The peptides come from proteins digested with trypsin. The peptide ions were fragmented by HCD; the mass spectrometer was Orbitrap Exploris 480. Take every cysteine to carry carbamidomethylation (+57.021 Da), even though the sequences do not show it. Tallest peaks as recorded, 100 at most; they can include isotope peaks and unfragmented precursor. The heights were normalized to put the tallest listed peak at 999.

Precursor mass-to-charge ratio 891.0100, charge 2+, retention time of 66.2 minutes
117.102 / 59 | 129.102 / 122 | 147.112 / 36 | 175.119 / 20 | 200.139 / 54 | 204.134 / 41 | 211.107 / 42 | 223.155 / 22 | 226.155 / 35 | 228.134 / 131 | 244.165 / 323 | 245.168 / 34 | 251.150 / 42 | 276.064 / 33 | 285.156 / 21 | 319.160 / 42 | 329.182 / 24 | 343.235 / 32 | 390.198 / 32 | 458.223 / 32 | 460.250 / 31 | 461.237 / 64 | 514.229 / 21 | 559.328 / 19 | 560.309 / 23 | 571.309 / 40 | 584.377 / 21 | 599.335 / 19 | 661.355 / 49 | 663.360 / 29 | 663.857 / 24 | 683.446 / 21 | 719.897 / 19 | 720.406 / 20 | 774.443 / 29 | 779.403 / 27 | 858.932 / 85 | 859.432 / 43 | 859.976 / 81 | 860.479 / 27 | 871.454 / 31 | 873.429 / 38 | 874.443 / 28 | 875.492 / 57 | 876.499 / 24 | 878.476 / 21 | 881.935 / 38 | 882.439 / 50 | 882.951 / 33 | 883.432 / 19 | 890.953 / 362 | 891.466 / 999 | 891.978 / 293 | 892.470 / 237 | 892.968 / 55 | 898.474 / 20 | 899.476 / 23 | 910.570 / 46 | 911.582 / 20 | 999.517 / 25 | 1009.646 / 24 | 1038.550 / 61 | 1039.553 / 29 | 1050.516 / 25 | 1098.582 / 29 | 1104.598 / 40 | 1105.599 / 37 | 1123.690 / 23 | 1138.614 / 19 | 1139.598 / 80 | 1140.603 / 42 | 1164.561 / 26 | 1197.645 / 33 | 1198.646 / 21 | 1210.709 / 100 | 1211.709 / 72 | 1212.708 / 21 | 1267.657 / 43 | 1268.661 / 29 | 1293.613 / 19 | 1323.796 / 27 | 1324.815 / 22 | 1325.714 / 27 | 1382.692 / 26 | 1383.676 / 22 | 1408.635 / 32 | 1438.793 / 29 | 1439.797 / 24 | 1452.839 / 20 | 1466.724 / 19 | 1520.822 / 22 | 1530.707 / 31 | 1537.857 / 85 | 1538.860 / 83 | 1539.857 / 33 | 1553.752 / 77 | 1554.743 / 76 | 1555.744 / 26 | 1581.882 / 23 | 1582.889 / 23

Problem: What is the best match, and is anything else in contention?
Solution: AKEEISNVQVVQLVPK
Confidence: 0.99

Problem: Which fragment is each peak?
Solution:
* 129.102 = y1-18
* 147.112 = y1
* 200.139 = b2
* 226.155 = y2-18
* 244.165 = y2
* 245.168 = y2+i
* 329.182 = b3
* 343.235 = y3
* 458.223 = b4
* 571.309 = b5
* 584.377 = y5
* 599.335 = b11(2+)
* 663.360 = b12(2+)
* 663.857 = b12(2+)+i
* 683.446 = y6
* 719.897 = b13(2+)
* 871.454 = b8
* 910.570 = y8
* 911.582 = y8+i
* 999.517 = b9
* 1009.646 = y9
* 1098.582 = b10
* 1123.690 = y10
* 1197.645 = b11
* 1198.646 = b11+i
* 1210.709 = y11
* 1211.709 = y11+i
* 1212.708 = y11+2i
* 1323.796 = y12
* 1325.714 = b12
* 1438.793 = b13
* 1439.797 = b13+i
* 1452.839 = y13
* 1520.822 = b14-17
* 1537.857 = b14
* 1538.860 = b14+i
* 1539.857 = b14+2i
* 1581.882 = y14
* 1582.889 = y14+i